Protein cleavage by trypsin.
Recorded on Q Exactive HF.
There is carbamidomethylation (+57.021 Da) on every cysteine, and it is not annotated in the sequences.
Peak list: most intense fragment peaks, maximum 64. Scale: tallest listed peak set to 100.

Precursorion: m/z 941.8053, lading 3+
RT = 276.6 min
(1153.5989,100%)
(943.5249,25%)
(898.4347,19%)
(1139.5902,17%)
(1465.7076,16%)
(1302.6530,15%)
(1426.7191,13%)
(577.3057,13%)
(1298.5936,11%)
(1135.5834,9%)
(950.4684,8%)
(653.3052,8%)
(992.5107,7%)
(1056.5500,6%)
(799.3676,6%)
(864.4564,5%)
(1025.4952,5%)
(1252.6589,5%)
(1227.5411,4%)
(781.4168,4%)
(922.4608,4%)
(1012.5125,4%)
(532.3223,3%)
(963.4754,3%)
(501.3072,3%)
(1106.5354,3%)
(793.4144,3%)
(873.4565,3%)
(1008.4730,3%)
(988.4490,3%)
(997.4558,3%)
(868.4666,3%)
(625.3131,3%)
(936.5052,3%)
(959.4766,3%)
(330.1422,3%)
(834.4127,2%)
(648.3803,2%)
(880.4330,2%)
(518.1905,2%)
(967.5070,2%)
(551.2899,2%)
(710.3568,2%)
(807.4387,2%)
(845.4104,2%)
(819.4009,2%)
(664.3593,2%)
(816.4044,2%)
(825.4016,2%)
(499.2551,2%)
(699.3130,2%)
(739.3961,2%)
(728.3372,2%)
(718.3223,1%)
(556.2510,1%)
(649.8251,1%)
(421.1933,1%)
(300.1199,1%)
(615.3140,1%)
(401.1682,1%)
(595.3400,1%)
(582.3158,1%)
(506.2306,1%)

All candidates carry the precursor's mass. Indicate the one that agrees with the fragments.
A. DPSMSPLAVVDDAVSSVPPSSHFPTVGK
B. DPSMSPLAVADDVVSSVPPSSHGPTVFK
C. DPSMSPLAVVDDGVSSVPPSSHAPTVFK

A, that is, DPSMSPLAVVDDAVSSVPPSSHFPTVGK.

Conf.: almost certain, 99%
Fragment ions: b3 = 300.1199; int(VDDA) = 401.1682; y5 = 501.3072; b5 = 518.1905; int(PSSHF) = 556.2510; y11^2+ = 577.3057; y6 = 648.3803; int(PPSSHF) = 653.3052; b7 = 728.3372; b8 = 799.3676; b9-18 = 880.4330; b9 = 898.4347; y9 = 959.4766; y19^2+ = 963.4754; y10 = 1056.5500; y11-18 = 1135.5834; y11 = 1153.5989; b12 = 1227.5411; y12 = 1252.6589; b13 = 1298.5936; y14 = 1426.7191